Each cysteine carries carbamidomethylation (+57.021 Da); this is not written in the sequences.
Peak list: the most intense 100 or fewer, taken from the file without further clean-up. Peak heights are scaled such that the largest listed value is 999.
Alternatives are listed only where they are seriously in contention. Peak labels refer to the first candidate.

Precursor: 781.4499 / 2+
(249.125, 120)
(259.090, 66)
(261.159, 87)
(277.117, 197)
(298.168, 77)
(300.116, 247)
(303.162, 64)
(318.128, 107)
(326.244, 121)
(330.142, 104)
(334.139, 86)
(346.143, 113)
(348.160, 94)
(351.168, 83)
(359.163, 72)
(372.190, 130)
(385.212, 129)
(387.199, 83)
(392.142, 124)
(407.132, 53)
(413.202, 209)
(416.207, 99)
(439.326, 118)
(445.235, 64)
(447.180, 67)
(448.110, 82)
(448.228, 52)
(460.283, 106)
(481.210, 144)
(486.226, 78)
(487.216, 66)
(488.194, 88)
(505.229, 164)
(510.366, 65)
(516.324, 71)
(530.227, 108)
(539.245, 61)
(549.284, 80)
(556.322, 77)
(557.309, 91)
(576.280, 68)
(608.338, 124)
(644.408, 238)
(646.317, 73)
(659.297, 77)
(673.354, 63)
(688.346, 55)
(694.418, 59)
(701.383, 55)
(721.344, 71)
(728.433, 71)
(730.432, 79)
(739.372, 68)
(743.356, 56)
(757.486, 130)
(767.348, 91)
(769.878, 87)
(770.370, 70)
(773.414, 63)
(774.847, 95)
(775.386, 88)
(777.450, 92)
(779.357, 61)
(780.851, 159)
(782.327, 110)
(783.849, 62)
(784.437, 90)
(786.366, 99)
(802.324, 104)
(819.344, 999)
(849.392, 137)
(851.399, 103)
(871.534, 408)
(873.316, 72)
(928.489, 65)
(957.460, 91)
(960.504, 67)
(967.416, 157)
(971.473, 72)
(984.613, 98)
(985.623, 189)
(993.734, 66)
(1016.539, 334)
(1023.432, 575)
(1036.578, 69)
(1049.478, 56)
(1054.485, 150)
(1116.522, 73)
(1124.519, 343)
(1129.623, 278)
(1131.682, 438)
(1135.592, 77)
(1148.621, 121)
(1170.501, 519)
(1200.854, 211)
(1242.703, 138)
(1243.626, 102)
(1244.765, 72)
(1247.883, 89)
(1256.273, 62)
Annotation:
ion	m/z
y4	460.283
y6 +AI	644.408
y7 +L	757.486
y8 +N	871.534
y9 +L	984.613
y10 +F	1131.682
y11 +I	1244.765
b3 +ETS	318.128
b3-H2O	300.116
b4-H2O	413.202
b6-H2O	673.354
Sequence: ETSIFLNLAITALR (prob. 99%)
Mods: none | Error: -1.5 ppm | Explained intensity: 16%

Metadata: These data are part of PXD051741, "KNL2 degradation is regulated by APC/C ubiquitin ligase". Taxon: Arabidopsis thaliana. Sample details: extract: IgG bead affinity purification, in-gel tryptic digest. Digestion protease: trypsin. These spectra were measured on maXis.